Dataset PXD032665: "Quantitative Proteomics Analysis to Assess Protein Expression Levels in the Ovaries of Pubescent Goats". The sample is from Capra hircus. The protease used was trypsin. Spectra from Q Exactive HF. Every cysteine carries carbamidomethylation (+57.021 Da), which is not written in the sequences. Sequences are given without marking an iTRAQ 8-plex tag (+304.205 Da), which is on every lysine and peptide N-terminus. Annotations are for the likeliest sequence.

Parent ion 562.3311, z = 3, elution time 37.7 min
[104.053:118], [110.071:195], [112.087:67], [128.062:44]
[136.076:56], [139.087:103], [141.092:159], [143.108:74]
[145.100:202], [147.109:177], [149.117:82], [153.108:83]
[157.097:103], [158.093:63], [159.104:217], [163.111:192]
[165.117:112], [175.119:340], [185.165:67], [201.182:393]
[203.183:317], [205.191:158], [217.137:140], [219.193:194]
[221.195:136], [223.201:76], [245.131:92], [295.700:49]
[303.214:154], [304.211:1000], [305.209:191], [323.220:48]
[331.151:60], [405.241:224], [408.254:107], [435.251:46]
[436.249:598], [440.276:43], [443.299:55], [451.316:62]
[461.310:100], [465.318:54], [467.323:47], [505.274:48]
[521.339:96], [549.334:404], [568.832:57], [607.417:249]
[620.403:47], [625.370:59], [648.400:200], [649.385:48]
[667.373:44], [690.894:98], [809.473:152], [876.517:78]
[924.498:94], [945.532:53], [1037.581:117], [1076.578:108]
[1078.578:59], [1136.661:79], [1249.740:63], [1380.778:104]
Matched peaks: 175.119 y1, 607.417 y2, 304.211 y2 2+, 809.473 y4, 405.241 y4 2+, 924.498 y5, 1037.581 y6, 1136.661 y7, 568.832 y7 2+, 1249.740 y8, 625.370 y8 2+, 436.249 b1, 549.334 b2, 648.400 b3, 876.517 b5, 1078.578 b7, 158.093 y1-NH3, 295.700 y2-NH3 2+, 945.532 b6-H2O, 408.254 a1, 521.339 a2, 620.403 a3, 104.053 M immonium, 112.087 R-NH3 immonium, 305.209 tag ion
Call: MLVLDSDKR
Match confidence: confident
PTMs: only the fixed ones
Chemical formula: C59[13C]14H129N19[15N]2O21S
Theoretical neutral mass: 1683.9803 Da
Precursor mass error: -5.2 ppm
Intensity explained: 50%
Cleavages seen: 7 of 8
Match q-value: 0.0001
Neutral mass: 1683.971 Da
Order not fixed by the main ion series: S6-D7